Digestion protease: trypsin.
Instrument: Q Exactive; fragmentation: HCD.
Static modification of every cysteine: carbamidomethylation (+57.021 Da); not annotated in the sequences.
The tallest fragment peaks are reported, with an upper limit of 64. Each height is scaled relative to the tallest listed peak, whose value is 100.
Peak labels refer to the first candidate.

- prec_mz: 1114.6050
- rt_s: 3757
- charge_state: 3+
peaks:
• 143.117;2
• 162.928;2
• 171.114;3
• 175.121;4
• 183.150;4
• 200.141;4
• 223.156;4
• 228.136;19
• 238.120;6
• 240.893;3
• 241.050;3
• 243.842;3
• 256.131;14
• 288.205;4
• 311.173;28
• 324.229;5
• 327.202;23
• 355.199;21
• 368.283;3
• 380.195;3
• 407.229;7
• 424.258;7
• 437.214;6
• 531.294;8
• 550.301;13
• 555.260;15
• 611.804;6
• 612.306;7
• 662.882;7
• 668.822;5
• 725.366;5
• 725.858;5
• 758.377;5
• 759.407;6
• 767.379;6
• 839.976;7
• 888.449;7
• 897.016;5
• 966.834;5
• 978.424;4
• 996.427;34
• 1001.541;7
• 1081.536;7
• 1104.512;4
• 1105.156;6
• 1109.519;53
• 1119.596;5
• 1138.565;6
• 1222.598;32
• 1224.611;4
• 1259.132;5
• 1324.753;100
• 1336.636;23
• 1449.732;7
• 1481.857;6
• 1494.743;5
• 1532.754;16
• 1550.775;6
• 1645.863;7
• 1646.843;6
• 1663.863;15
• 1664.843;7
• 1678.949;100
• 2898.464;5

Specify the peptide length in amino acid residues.
Residues: 30.

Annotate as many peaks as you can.
y11 1324.753, y15 1678.949, b10 1109.519, b9 996.427, b11 1222.598, b12 1336.636, int. PTGV 355.199, int. IN 228.136, b14-H2O 1532.754, b10++ 555.260, b15 1663.863, int. PTG 256.131, b5 550.301, y4 531.294, b13 1449.732, y8 1001.541, y7 888.449, b11++ isotope 612.306, y15++ 839.976, y11++ 662.882, b15-H2O 1645.863, b14 1550.775, int. PTG-H2O 238.120, b15-NH3 1646.843, b4 437.214, b11++ 611.804, y6 759.407, b14-NH3++ 767.379, int. PIL 324.229, b12++ 668.822, b13++ 725.366, int. IN-CO 200.141, a2 223.156, y1 175.121, b9-H2O 978.424, y2 288.205, int. GI 171.114, b3 380.195, int. GI-CO 143.117

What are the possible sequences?
HLEGISDEDIINITLPTGVPILLELDENLR
Probability: 0.99